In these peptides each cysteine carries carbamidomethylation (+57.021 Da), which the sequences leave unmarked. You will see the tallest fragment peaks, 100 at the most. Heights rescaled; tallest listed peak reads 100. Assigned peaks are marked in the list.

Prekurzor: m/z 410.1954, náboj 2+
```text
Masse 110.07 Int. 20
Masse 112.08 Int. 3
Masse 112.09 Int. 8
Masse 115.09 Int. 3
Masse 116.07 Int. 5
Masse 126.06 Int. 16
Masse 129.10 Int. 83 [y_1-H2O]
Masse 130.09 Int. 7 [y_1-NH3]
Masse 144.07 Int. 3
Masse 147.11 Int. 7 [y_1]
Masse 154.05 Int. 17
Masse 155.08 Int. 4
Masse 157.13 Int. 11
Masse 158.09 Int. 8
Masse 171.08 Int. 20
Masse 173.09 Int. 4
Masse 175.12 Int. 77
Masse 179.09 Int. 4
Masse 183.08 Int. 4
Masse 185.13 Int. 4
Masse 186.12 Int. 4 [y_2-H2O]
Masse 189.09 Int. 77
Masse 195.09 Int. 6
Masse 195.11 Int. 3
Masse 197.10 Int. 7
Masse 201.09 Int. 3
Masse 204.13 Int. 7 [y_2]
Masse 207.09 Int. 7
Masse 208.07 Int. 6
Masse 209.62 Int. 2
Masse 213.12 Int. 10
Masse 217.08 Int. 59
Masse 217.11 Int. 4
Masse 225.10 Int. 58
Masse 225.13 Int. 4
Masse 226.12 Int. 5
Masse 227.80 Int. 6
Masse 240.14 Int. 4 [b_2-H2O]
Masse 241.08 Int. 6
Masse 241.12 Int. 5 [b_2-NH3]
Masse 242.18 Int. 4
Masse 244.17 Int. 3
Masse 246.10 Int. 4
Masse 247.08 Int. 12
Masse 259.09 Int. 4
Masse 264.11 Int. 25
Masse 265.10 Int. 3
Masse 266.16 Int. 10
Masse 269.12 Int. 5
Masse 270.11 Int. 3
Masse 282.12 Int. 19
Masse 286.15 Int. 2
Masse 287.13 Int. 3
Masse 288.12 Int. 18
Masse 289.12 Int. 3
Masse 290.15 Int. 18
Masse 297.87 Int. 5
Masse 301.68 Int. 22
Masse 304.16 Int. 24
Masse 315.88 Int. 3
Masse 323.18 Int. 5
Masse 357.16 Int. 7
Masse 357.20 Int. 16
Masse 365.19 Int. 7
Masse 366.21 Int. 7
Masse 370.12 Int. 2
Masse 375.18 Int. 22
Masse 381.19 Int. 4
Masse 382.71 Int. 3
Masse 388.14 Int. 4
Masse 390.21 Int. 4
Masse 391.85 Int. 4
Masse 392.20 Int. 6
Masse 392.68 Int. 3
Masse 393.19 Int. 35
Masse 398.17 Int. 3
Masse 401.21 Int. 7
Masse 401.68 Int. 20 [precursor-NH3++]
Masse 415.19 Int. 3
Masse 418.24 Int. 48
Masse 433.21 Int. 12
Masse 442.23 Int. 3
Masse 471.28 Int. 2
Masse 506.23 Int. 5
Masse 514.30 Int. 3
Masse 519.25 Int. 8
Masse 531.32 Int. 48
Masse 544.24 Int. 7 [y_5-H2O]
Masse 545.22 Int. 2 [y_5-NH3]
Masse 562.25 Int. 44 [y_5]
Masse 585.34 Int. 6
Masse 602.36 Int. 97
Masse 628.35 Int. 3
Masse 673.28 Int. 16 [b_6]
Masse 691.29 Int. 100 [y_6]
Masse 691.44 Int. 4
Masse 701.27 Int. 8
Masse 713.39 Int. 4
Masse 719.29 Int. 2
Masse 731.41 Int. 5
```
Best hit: KEDENGK
Match confidence: 20%
Lower-ranked matches: KDEENGK (10%)
Observed mass: 818.376 Da
Another precursor seems to contribute: SEALKDR/2 at m/z 409.72, with y_1 = 175.12, b_2 = 217.08, b_3 = 288.12, y_2 = 290.15, y_3 = 418.24, y_4 = 531.32, y_5 = 602.36

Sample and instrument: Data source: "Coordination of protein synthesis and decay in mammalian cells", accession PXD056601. The sample analysed here came from Mus musculus. Enzyme: trypsin. Precursors were fragmented using HCD; instrument: Orbitrap Exploris 480.